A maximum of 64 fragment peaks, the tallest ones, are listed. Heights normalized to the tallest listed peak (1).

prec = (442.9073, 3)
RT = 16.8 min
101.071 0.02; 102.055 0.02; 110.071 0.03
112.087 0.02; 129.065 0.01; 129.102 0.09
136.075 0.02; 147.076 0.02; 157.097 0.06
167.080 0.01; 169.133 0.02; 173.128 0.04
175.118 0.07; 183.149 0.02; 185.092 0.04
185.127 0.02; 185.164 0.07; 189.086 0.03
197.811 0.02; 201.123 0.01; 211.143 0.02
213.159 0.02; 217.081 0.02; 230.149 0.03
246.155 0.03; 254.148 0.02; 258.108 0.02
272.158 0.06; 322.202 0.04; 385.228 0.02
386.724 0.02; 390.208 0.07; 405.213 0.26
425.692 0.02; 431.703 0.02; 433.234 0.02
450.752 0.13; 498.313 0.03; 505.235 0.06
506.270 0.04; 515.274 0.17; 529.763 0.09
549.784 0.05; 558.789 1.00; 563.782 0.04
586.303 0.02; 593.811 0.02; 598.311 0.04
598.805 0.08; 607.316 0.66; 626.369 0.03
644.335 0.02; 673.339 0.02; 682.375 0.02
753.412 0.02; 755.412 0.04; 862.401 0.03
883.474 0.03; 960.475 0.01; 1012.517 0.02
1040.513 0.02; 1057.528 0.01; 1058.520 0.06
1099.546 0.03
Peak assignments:
175.118: y1 +R
246.155: y2 +A
322.202: y5^2 +QLR
386.724: y6^2 +E
450.752: y7^2 +Q
515.274: y8^2 +E
558.789: y9^2 +S
607.316: y10^2 +P
405.213: y10^3
211.143: b2 +IP
385.228: y3-17
498.313: y4-17
626.369: y5-17
755.412: y6-17
883.474: y7-17
1012.517: y8-17
506.270: y8-18^2
1099.546: y9-17
549.784: y9-18^2
598.311: y10-18^2
598.805: y10-17^2
183.149: a2
157.097: internal PS-28
167.080: internal PS-18
185.092: internal PS
189.086: internal SE-28
217.081: internal SE
258.108: internal EQ
101.071: Q immonium
102.055: E immonium
112.087: R-17 immonium
Interpretation: IPSEQEQLRAR
How sure: 99%
PTMs: none
Molecular formula: C55H95N19O19
Theoretical neutral mass: 1325.7052 Da
Mass error: -3.8 ppm
Intensity explained: 75%
Source protein: Regulator of nonsense transcripts 1 (UPF1, Q92900)
Residues: 245-255
Species: Homo sapiens
Measured neutral mass: 1325.700 Da
Order taken from the database: Q7-R9

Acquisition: The sample was taken from Homo sapiens. Recorded for this sample: strain: HEK293; material: cells; extract: total proteome; method: SILAC labelling; fraction: 01. Cleaved with trypsin. Fragmentation | HCD.